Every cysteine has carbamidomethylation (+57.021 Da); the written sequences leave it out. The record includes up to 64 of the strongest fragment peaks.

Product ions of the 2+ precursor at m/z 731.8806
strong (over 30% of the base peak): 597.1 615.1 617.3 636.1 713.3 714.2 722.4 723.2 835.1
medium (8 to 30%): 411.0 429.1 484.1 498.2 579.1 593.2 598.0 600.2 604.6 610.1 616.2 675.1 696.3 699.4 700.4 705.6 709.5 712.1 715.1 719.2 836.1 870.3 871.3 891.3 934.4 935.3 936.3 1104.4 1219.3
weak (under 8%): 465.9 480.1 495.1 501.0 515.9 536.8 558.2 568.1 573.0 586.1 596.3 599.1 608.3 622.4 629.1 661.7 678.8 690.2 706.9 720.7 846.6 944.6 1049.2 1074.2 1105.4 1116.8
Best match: NDEGLVTNTFKPK (99%)
PTMs: none
Molecular formula: C64H103N17O22
Precursor mass error: +0.2 ppm
Backbone bonds with an ion: 5 of 12
From protein: Ferredoxin--NADP reductase, chloroplastic (KP509_04G111900, A0A8T2V472)
Location: 87-99
Organism: Ceratopteris richardii
Measured neutral mass: 1461.747 Da
Stretches of unproven order: N1-D2, G4-L5, T7-K11, P12-K13
Assignments: 610.1 -> b6-H2O | 617.3 -> y11++ | 712.1 -> b7-NH3 | 835.1 -> y7 | 836.1 -> y7 iso1 | 934.4 -> y8 | 1074.2 -> b10-NH3 | 1104.4 -> y10 | 1105.4 -> y10 iso1 | 1219.3 -> b11

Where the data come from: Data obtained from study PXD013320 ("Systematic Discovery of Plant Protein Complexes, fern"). The biological material was derived from Ceratopteris richardii. The sample: run type: fraction series; material: frond extract; extract: native extract, size exclusion chromatography. Enzyme used for proteolysis: trypsin. MS/MS acquired on Orbitrap Fusion. Fragment tolerance: 0.5 m/z.